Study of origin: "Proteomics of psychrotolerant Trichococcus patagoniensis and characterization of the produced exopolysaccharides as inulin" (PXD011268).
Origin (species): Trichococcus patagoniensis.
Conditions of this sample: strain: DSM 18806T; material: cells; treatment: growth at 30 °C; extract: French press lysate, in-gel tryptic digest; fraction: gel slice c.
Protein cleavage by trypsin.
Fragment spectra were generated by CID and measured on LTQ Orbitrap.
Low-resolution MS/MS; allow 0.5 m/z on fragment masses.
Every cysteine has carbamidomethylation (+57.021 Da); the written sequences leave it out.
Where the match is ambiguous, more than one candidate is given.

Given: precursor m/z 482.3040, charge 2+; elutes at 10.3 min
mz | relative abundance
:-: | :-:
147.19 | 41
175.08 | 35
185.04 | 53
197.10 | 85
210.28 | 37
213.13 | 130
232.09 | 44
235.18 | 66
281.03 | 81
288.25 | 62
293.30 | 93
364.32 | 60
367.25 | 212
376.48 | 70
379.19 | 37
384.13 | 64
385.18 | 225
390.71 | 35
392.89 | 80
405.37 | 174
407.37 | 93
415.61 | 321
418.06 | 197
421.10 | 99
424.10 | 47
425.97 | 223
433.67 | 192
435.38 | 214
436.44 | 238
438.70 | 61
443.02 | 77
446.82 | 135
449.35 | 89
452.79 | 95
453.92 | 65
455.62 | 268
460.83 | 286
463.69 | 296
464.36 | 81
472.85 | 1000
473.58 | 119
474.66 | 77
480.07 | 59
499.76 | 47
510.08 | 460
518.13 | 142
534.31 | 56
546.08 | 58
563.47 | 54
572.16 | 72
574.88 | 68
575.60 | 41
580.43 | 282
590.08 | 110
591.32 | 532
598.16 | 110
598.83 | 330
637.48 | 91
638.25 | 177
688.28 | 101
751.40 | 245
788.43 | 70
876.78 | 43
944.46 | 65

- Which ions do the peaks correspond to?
  y1 +K at 147.19, y4 +HPE at 510.08, y5 +K at 638.25, y6 +L at 751.40, y7^2 +V at 425.97, b2 +LV at 213.13, b5 +LKH at 591.32, b6 +P at 688.28, a2 at 185.04, parent-H2O^2 at 472.85

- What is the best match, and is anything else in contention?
  - LVLKHPEK [near certain, 99%]

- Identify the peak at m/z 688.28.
  The signal at m/z 688.28 corresponds to b6, namely the first 6 residues (LVLKHP), charge 1+.

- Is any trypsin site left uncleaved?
  1 skipped, after K4.

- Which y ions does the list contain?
  y1, y4, y5, y6 and y7.